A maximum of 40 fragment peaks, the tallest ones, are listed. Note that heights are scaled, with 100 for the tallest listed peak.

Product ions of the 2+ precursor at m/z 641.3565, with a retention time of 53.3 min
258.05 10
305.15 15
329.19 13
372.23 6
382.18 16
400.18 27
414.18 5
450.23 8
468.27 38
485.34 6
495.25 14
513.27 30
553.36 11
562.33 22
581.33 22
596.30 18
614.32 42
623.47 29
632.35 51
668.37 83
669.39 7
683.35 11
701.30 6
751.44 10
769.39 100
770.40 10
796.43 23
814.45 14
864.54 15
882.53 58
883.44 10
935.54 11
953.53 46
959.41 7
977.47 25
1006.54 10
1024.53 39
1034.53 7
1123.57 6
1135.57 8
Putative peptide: SAVAALTSLYGTK (prob. 99%)
Precursor error: +0.6 ppm | Matched intensity: 96% | Backbone bonds with an ion: 11 of 12 | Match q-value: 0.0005 | Measured neutral mass: 1280.698 Da | Order taken from the database: S1-A2
Fragment matches:
258.05 10 b3
305.15 15 y3
329.19 13 b4
372.23 6 a5
382.18 16 b5-H2O
400.18 27 b5
414.18 5 unknown
450.23 8 y4-H2O
468.27 38 y4
485.34 6 a6
495.25 14 b6-H2O
513.27 30 b6
553.36 11 y11-H2O++
562.33 22 y11++
581.33 22 y5
596.30 18 b7-H2O
614.32 42 b7
623.47 29 unknown
632.35 51 precursor-H2O++
668.37 83 y6
669.39 7 y6 iso1
683.35 11 b8-H2O
701.30 6 b8
751.44 10 y7-H2O
769.39 100 y7
770.40 10 y7 iso1
796.43 23 b9-H2O
814.45 14 b9
864.54 15 y8-H2O
882.53 58 y8
883.44 10 y8 iso1
935.54 11 y9-H2O
953.53 46 y9
959.41 7 b10-H2O
977.47 25 b10
1006.54 10 y10-H2O or a11
1024.53 39 y10
1034.53 7 b11
1123.57 6 y11
1135.57 8 b12

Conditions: The proteins were cleaved with trypsin. Fragmentation was carried out by CID, with LTQ Orbitrap Velos as the instrument. Fragment tolerance: 0.5 m/z.